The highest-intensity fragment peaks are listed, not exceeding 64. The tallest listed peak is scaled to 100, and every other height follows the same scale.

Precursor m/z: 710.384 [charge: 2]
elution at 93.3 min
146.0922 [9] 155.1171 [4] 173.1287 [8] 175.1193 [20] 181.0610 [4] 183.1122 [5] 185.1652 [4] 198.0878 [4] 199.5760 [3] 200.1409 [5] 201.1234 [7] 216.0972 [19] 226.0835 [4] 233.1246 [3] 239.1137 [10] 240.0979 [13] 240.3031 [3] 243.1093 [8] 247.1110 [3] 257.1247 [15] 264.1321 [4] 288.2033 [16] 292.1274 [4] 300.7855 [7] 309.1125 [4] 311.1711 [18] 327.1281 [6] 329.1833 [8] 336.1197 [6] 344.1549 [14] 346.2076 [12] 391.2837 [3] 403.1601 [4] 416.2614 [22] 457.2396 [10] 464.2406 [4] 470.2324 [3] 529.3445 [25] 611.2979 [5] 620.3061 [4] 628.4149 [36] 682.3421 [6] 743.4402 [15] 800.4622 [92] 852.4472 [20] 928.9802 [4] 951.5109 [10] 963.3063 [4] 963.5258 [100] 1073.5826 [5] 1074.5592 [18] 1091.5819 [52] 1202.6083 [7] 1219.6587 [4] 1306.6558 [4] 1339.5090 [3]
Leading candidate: LSQQYGDVLQIR - very high, 99%
Modified residues: none
Formula: C62H102N18O20
Matched intensity: 75%
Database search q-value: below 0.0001
Precursor neutral mass: 1418.753 Da
Order not fixed by the main ion series: L1-S2
Ion assignments:
963.5258,y8
800.4622,y7
1091.5819,y9
628.4149,y5
529.3445,y4
416.2614,y3
175.1193,y1
216.0972,int(SQ)
1074.5592,y9-NH3
311.1711,b3-H2O
288.2033,y2
257.1247,int(QQ)
743.4402,y6
344.1549,int(SQQ)
457.2396,b4
329.1833,b3
173.1287,a2
1202.6083,y10-NH3
201.1234,b2
336.1197,int(YGD)
183.1122,b2-H2O
1073.5826,y9-H2O
198.0878,int(SQ-H2O)
620.3061,b5
292.1274,int(QY)
264.1321,int(QY-CO)
Likely also present: GGINQVGLAFESTK/2 at m/z 710.88, with b5 470.2324, y6 682.3421, y8 852.4472, y9 951.5109

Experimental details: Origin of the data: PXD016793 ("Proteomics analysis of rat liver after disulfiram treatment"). The sample was taken from Rattus norvegicus. The sample: strain: Sprague-Dawley; material: liver; treatment: disulfiram; dose: 100 mg/kg body weight; medium: standard diet; time: 12 weeks. Peptides were produced with trypsin as the protease. Instrument used: Q Exactive. Fragmentation used: HCD.